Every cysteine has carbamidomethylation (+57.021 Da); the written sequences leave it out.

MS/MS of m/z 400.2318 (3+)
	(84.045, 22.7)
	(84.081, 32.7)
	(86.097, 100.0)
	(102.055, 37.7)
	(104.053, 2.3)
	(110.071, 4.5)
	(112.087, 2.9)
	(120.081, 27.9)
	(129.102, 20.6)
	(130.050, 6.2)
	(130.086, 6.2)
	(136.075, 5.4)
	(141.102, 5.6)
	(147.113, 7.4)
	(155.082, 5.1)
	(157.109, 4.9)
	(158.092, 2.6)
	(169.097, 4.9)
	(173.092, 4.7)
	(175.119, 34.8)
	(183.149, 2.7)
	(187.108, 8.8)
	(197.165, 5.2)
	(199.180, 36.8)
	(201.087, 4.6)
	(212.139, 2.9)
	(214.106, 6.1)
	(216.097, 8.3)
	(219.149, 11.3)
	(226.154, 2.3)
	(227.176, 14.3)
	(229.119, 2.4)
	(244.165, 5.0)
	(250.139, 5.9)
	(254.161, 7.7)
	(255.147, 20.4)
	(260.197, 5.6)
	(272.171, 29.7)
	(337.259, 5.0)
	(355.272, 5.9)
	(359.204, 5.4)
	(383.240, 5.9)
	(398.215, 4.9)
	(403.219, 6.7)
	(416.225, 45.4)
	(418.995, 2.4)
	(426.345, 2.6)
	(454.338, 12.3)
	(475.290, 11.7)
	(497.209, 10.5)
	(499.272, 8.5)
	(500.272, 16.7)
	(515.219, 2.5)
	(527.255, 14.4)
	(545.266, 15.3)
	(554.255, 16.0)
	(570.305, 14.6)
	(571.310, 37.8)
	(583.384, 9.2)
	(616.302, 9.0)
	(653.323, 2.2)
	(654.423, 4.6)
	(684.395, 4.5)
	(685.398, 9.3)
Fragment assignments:
175.119,y(1)
272.171,y(2)
359.204,y(3)
416.225,y(4)
545.266,y(5)
616.302,y(6)
355.272,b(3)
454.338,b(4)
583.384,b(5)
654.423,b(6)
157.109,y(1)-H2O
158.092,y(1)-NH3
254.161,y(2)-H2O
255.147,y(2)-NH3
398.215,y(4)-H2O
527.255,y(5)-H2O
337.259,b(3)-H2O
426.345,a(4)
84.045,E-H2O immonium
84.081,K-NH3 immonium
86.097,L/I immonium
102.055,E immonium
112.087,R-NH3 immonium
Proposed peptide: KLLVEAEGSPR
ID confidence: high
Elemental formula: C52H91N15O17
Theoretical neutral mass: 1197.6717 Da
Precursor error: +1.5 ppm
Bond coverage: 8 of 10
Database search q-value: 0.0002
Precursor neutral mass: 1197.674 Da
Residues the ladder does not order: K1-L3

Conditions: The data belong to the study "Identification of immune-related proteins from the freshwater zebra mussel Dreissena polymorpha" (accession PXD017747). Sample: Dreissena polymorpha. Protein digestion was performed with trypsin. The peptides were measured on Q Exactive HF.